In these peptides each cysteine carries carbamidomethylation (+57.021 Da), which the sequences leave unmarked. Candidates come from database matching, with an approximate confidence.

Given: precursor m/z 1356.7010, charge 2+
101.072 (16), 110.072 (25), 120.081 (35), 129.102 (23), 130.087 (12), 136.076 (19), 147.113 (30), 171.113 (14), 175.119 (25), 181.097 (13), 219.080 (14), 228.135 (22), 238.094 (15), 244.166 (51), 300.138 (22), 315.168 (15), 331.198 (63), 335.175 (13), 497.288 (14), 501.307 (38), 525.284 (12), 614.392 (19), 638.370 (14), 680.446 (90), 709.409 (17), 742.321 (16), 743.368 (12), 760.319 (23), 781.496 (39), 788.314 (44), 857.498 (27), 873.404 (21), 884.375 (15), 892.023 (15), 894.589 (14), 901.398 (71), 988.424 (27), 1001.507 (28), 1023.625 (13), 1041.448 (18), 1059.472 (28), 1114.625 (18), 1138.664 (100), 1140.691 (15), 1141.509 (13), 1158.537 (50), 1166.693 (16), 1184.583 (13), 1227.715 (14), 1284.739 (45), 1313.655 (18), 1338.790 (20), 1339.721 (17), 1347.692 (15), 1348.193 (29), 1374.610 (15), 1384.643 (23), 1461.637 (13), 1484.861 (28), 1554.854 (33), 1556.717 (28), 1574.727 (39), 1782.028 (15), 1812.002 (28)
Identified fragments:
imm. H: 110.072
imm. F: 120.081
y1-18: 129.102
y1-17: 130.087
y1: 147.113
int(AV): 171.113
y2: 244.166
y3: 331.198
y5: 501.307
int(PALGW): 525.284
y6: 614.392
int(PALGWI): 638.370
a7: 760.319
b7: 788.314
y8: 857.498
a8: 873.404
b8-17: 884.375
b8: 901.398
b9: 988.424
b10-18: 1041.448
b10: 1059.472
y11: 1138.664
b11-17: 1141.509
b11: 1158.537
y13: 1338.790
precursor-18^2: 1347.692
precursor-17^2: 1348.193
b13: 1374.610
b14: 1461.637
y15: 1554.854
b15-18: 1556.717
b15: 1574.727
y18: 1812.002
Peptide candidates: {"GSNMFNHLSAVSESIPALGWIAVSPK": "almost certain"}
Calculated monoisotopic mass: 2711.3741 Da; Precursor error: +4.9 ppm; Share of listed intensity explained: 60%; Cleavages seen: 14 of 25; Source protein: Adenylyl cyclase-associated protein 2 (CAP2, P40123); Residues: 126-151; Organism: Homo sapiens; Observed mass: 2711.387 Da

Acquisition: The sample was obtained from Homo sapiens. Experimental condition: material: cell line; strain: KURAMOCHI. Protein digestion was performed with trypsin. Spectra were acquired by HCD fragmentation.